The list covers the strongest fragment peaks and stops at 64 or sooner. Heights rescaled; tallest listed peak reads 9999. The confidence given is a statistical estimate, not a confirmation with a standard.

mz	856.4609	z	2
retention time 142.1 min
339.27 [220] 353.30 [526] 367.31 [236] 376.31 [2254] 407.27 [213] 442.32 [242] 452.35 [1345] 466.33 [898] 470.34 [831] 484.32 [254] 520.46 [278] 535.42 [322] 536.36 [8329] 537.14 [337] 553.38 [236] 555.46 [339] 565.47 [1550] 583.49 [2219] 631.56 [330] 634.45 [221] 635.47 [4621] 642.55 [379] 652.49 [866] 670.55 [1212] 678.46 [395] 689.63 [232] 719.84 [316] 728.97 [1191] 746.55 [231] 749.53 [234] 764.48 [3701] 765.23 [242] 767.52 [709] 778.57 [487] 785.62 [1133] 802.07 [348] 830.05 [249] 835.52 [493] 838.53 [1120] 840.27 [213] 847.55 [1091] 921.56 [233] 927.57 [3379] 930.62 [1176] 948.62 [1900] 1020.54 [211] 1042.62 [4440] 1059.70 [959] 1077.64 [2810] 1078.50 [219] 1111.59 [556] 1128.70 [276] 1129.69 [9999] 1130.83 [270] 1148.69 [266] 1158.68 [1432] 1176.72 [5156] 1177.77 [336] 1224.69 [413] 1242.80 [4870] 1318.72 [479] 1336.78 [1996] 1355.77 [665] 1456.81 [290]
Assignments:
  376.31 y1 +K(+229.16)
  536.36 y2 +C(+57.02)
  635.47 y3 +V
  764.48 y4 +E
  927.57 y5 +Y
  1042.62 y6 +D
  1129.69 y7 +S
  1242.80 y8 +L
  1355.77 y9 +L
  678.46 y9++
  1456.81 y10 +T
  728.97 y10++
  778.57 y11++ +V
  470.34 b5
  583.49 b6 +L
  670.55 b7 +S
  785.62 b8 +D
  948.62 b9 +Y
  1077.64 b10 +E
  1176.72 b11 +V
  1336.78 b12 +C(+57.02)
  746.55 y4-H2O
  1111.59 y7-H2O
  1224.69 y8-H2O
  339.27 b4-H2O
  452.35 b5-H2O
  652.49 b7-H2O
  767.52 b8-H2O
  930.62 b9-H2O
  1059.70 b10-H2O
  1158.68 b11-H2O
  1318.72 b12-H2O
  442.32 a5
  555.46 a6
  642.55 a7
  1148.69 a11
  565.47 b6-H2O or y7++
  847.55 precursor-H2O++
  1078.50 b10 isotope
  1130.83 y7 isotope
  1177.77 b11 isotope
Sequences that fit:
* GVVTLLSDYEVC(+57.02)K(+229.16) (prob. 0.99)
Calculated monoisotopic mass: 1710.9065 Da
Mass error: +0.4 ppm
Matched intensity: 90%
Backbone bonds with an ion: 11 of 12
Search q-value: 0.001
Organism: Homo sapiens
Neutral mass: 1710.907 Da

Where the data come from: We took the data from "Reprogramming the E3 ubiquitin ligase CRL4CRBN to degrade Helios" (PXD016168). The sample was taken from Homo sapiens. For digestion, trypsin was used. Acquisition details: instrument Orbitrap Fusion Lumos, fragmentation CID. MS2 resolution: low (0.5 m/z tolerance).